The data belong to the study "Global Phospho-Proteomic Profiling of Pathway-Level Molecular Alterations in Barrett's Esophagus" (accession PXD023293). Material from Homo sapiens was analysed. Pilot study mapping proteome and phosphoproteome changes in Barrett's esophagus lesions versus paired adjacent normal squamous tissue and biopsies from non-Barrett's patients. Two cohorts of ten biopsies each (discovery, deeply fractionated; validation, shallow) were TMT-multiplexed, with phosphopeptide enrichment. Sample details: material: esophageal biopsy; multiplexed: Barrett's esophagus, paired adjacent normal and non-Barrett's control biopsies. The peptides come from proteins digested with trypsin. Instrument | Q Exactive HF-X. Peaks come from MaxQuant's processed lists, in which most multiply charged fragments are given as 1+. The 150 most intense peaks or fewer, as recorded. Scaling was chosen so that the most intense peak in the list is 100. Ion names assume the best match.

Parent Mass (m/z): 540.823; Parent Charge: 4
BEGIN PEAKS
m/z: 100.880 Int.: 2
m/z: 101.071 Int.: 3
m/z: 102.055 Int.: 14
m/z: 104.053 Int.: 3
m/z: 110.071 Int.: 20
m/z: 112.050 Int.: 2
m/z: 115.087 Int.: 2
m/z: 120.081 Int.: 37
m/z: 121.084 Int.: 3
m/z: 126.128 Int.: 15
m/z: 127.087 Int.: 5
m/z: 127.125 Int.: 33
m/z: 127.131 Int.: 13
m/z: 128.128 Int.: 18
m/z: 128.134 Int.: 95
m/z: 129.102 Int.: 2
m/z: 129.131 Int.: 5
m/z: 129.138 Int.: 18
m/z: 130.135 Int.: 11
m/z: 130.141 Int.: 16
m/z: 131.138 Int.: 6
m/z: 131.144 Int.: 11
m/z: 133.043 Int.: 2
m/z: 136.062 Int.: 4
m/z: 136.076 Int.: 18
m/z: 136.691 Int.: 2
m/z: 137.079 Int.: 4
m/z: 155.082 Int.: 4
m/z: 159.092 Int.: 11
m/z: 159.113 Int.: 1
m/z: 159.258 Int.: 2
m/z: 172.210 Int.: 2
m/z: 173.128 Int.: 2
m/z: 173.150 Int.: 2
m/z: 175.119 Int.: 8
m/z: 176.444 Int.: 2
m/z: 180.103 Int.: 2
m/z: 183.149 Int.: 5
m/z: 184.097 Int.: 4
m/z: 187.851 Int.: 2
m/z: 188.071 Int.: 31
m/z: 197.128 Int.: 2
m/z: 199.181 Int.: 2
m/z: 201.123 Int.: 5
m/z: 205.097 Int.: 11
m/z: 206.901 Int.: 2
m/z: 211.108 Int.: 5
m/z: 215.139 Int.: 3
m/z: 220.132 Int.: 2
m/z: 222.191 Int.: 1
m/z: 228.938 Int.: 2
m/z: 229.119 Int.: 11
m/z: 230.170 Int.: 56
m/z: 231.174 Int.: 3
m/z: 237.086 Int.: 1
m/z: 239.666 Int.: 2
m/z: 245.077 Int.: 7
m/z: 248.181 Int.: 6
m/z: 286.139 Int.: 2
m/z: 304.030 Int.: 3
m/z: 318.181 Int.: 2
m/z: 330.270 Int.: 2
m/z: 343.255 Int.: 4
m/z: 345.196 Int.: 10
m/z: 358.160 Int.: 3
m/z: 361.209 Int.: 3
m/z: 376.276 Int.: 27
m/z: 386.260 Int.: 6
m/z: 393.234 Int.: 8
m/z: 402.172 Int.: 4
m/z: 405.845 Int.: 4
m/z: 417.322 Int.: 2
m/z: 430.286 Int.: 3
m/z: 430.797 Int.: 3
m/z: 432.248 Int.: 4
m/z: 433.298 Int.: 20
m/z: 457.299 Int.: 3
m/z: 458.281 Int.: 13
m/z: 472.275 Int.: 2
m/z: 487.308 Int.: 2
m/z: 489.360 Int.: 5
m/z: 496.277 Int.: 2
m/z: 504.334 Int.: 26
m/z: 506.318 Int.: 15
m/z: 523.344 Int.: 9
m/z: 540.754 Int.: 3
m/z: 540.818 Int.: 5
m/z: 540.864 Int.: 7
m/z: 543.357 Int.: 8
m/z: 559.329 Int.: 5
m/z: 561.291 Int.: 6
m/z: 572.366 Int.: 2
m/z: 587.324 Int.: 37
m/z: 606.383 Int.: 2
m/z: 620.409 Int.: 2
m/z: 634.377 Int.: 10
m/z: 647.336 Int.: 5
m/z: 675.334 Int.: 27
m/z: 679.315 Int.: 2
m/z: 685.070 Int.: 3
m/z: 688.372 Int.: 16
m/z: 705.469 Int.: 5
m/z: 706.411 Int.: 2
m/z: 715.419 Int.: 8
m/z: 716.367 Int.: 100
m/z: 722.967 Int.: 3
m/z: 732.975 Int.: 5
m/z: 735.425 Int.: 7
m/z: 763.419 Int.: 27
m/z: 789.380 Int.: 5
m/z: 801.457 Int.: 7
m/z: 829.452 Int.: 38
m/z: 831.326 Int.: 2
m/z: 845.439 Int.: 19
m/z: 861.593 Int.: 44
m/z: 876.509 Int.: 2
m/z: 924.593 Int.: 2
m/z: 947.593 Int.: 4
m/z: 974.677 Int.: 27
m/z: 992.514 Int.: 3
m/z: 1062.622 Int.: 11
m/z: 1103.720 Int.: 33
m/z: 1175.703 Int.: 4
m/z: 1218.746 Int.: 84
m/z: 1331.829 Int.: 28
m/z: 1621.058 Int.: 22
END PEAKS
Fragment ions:
376.276: y1
433.298: y2
504.334: y3
861.593: y4
974.677: y5
1103.720: y6
1218.746: y7
1331.829: y8
722.967: y9^2
345.196: b1
458.281: b2
587.324: b3
716.367: b4
829.452: b5
487.308: y3-NH3
543.357: y6-H2O^2
430.286: a2
559.329: a3
688.372: a4
801.457: a5
201.123: int(ID-CO)
229.119: int(ID)
245.077: int(DE)
358.160: int(IDE)
715.419: int(DELK[TMT6plex])
102.055: immonium E
230.170: cleaved tag
126.128: reporter ion
127.125: reporter ion
127.131: reporter ion
128.128: reporter ion
128.134: reporter ion
129.131: reporter ion
129.138: reporter ion
130.135: reporter ion
130.141: reporter ion
131.138: reporter ion
131.144: reporter ion
231.174: cleaved tag iso1
Best hit: [TMT6plex]-DIEEIIDELK[TMT6plex]AGK[TMT6plex]
Estimated confidence: 99%
Modified residues: a TMT 6/10/11-plex tag on the N-terminus, a TMT 6/10/11-plex tag on K10 and a TMT 6/10/11-plex tag on K13 | Chemical formula: C88[13C]12H169N18[15N]3O30 | Monoisotopic mass: 2159.2658 Da | Cleavages seen: 12 of 12 | Protein match: NADH dehydrogenase [ubiquinone] flavoprotein 2, mitochondrial (NDUFV2, P19404) | Residues: 200-212